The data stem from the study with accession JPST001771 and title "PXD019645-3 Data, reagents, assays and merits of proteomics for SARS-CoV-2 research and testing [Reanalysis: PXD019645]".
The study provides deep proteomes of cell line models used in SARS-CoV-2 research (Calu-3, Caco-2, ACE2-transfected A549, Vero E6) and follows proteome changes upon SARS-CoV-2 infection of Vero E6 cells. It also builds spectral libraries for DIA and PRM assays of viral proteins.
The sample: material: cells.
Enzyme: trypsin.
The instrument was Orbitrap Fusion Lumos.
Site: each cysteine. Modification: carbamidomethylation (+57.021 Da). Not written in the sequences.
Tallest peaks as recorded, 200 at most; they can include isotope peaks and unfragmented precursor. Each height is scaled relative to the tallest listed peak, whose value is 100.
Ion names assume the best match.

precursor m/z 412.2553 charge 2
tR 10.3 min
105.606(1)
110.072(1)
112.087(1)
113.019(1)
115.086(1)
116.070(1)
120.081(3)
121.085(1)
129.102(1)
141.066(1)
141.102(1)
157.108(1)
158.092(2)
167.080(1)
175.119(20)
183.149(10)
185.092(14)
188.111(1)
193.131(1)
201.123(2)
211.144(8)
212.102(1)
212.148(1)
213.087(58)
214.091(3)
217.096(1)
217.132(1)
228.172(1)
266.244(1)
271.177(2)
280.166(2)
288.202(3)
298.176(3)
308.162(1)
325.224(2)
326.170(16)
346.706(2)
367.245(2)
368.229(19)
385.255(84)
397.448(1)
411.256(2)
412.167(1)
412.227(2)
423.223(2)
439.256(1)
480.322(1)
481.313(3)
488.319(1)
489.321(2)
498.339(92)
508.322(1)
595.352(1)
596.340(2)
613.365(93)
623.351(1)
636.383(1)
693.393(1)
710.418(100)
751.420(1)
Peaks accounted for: 112.087 -> imm(R-NH3), 157.108 -> y1-H2O, 158.092 -> y1-NH3, 175.119 -> y1, 183.149 -> a2, 185.092 -> int PD-CO, 193.131 -> b2-H2O, 211.144 -> b2, 212.148 -> b2 isotope, 213.087 -> int PD, 214.091 -> int PD isotope, 271.177 -> y2-NH3, 288.202 -> y2, 298.176 -> a3, 308.162 -> b3-H2O, 326.170 -> b3, 346.706 -> y6-H2O 2+, 367.245 -> y3-H2O, 368.229 -> y3-NH3, 385.255 -> y3, 411.256 -> a4, 423.223 -> int PDIP, 439.256 -> b4, 481.313 -> y4-NH3, 498.339 -> y4, 595.352 -> y5-H2O, 596.340 -> y5-NH3, 613.365 -> y5, 693.393 -> y6-NH3, 710.418 -> y6
Interpretation: LPDIPLR (0.99)
Precursor mass error: -0.4 ppm
Matched intensity: 94%
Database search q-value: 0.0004
Observed mass: 822.496 Da